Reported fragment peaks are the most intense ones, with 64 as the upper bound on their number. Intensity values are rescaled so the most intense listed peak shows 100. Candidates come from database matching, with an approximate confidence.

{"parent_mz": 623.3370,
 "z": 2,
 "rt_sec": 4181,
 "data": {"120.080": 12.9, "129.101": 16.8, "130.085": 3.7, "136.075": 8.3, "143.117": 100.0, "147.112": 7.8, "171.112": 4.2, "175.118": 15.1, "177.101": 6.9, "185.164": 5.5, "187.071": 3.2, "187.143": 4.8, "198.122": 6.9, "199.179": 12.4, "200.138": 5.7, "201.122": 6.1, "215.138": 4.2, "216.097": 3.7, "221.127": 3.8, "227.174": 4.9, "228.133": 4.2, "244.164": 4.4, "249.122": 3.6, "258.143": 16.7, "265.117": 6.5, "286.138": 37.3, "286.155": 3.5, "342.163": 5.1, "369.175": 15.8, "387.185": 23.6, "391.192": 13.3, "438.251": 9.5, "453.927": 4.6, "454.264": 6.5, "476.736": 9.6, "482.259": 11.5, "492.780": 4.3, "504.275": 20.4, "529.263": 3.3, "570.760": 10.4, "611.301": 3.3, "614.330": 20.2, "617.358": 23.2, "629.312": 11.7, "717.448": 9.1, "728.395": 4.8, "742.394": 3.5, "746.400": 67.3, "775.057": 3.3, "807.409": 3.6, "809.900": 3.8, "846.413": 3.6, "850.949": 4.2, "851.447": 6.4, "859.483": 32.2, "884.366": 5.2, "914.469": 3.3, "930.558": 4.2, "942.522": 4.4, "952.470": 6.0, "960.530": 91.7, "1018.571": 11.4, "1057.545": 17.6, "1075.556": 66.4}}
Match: [Carbamidomethyl]-IDTIEIITDR
Probability correct: 0.75
Observed mass: 1244.659 Da
Annotated peaks:
- a1, 143.117
- y8, 960.530
- y6, 746.400
- y9, 1075.556
- b2, 286.138
- y7, 859.483
- b3, 387.185
- y5, 617.358
- y4, 504.275
- precursor-H2O++, 614.330
- y9-H2O, 1057.545
- a2, 258.143
- b3-H2O, 369.175
- y1, 175.118
- y3, 391.192
- int(II-CO), 199.179
- b5, 629.312
- b4-H2O, 482.259
- int(II), 227.174
- int(TI-CO), 187.143
- y6-H2O, 728.395
- y8-H2O, 942.522
- int(TI), 215.138
- b1, 171.112
- b6, 742.394
- b5-H2O, 611.301

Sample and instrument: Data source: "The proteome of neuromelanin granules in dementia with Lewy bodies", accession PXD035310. The sample derives from Homo sapiens. The digestion used trypsin. Instrument: Orbitrap Fusion Lumos, HCD.